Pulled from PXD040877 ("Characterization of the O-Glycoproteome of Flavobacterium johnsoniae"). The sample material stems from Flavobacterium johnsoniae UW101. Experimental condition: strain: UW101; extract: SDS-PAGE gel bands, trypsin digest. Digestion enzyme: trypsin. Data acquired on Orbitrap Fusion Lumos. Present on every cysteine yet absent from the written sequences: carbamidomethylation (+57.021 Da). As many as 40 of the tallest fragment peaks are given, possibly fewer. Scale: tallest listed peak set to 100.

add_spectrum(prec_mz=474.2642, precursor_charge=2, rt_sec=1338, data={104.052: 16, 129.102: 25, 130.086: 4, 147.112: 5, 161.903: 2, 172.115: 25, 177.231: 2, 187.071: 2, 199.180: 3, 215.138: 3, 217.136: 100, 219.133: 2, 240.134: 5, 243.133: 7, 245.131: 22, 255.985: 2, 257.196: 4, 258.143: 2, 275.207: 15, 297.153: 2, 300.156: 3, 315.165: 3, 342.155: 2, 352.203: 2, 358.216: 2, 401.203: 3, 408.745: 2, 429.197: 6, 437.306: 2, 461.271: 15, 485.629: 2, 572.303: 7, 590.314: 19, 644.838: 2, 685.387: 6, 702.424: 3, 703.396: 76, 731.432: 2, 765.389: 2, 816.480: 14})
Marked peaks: y1 +K 147.112, y2 +K 275.207, y4 +GE 461.271, y5 +E 590.314, y6 +L 703.396, y6++ 352.203, y7 +I 816.480, y7++ 408.745, b2 +MI 245.131, b3 +L 358.216, y1-H2O 129.102, y1-NH3 130.086, y2-H2O 257.196, y5-H2O 572.303, y6-H2O 685.387, a2 217.136, EG internal 187.071, LE-CO internal 215.138, EK-H2O internal 240.134, LE internal 243.133, EK internal 258.143, GEK-H2O internal 297.153, LEG internal 300.156, GEK internal 315.165, LEGE internal 429.197, immonium M 104.052
Best hit: MILEGEKK [very high, 99%]
Mods: none | Chemical formula: C41H74N10O13S | Explained intensity: 87% | Cleavages seen: 6 of 7 | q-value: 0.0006 | Protein match: chorismate mutase (Fjoh_0514, A5FML3) | Location: 325-332 | Taxon: Flavobacterium johnsoniae | Residues the ladder does not order: G5-E6